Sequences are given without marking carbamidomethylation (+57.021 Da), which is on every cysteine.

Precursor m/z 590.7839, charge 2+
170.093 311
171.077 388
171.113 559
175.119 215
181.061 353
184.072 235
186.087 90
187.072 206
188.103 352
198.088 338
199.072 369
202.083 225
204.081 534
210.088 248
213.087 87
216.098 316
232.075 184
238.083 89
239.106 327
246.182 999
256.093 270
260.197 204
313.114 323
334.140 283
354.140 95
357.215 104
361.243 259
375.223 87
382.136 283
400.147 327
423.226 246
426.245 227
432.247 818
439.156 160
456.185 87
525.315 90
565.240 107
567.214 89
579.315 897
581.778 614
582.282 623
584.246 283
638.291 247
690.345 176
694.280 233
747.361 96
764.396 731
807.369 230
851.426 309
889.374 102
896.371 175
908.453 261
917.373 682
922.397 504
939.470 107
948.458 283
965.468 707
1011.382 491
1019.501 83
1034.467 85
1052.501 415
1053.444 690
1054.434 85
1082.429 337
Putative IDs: {"QSGGSGQFGEVK": "99%"}
Elemental formula: C49H77N15O19
Theoretical neutral mass: 1179.5520 Da
Cleavages seen: 10 of 11
Measured neutral mass: 1179.553 Da
Interpreted peaks:
- int. SGG-H2O, 184.07
- int. GQ, 186.09
- int. GE, 187.07
- a(2), 188.10
- b(2)-H2O, 198.09
- b(2)-NH3, 199.07
- int. SGG, 202.08
- b(2), 216.10
- y(2), 246.18
- b(3)-NH3, 256.09
- b(4)-NH3, 313.11
- int. FGE, 334.14
- y(3)-H2O, 357.22
- y(3), 375.22
- b(5)-NH3, 400.15
- y(4), 432.25
- b(6)-H2O, 456.19
- y(5), 579.32
- parent-H2O++, 581.78
- parent-H2O++ isotope, 582.28
- b(7)-H2O, 584.25
- y(6)-NH3, 690.35
- y(7)-NH3, 747.36
- y(7), 764.40
- y(8), 851.43
- y(9), 908.45
- b(10)-H2O, 917.37
- y(10), 965.47
- b(11), 1034.47
- y(11), 1052.50

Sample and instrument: The digest was prepared with trypsin. Measurements were performed with Q Exactive as the instrument.